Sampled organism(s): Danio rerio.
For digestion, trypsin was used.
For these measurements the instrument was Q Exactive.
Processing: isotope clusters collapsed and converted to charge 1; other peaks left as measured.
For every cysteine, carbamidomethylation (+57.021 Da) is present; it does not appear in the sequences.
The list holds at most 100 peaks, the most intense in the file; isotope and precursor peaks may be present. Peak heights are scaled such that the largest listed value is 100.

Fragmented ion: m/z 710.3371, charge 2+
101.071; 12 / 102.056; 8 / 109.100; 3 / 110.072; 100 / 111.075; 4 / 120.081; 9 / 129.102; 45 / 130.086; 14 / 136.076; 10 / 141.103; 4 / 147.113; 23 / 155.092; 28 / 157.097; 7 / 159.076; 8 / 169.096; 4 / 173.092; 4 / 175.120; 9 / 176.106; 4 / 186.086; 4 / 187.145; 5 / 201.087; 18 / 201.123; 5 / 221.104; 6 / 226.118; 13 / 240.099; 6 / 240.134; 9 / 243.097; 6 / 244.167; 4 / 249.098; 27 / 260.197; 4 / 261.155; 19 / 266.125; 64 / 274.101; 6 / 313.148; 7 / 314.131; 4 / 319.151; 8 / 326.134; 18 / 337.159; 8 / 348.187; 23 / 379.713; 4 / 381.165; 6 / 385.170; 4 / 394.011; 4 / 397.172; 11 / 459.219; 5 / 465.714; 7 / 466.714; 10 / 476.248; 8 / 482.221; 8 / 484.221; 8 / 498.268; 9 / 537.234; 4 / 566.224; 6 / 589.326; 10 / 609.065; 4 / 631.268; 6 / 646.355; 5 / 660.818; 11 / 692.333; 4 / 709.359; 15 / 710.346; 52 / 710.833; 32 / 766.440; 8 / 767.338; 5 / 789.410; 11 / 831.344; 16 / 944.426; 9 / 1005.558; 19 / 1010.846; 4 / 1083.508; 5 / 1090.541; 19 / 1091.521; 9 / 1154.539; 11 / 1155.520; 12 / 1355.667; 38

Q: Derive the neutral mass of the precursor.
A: First m/z − 1.00728, then × 2: 1418.660 Da.

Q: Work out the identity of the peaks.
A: 147.113 y1; 261.155 y2; 348.187 y3; 476.248 y4; 589.326 y5; 789.410 y7; 1083.508 y9; 1154.539 y10; 266.125 b2; 337.159 b3; 484.221 b4; 631.268 b5; 831.344 b7; 944.426 b8; 129.102 y1-H2O; 130.086 y1-NH3; 459.219 y4-NH3; 249.098 b2-NH3; 319.151 b3-H2O; 173.092 internal AE-CO; 201.087 internal AE; 101.071 immonium Q; 102.056 immonium E; 110.072 immonium H; 120.081 immonium F; 111.075 immonium H isotope

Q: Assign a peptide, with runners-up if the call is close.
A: HQAFM[+15.9949]AELQSNK (0.99)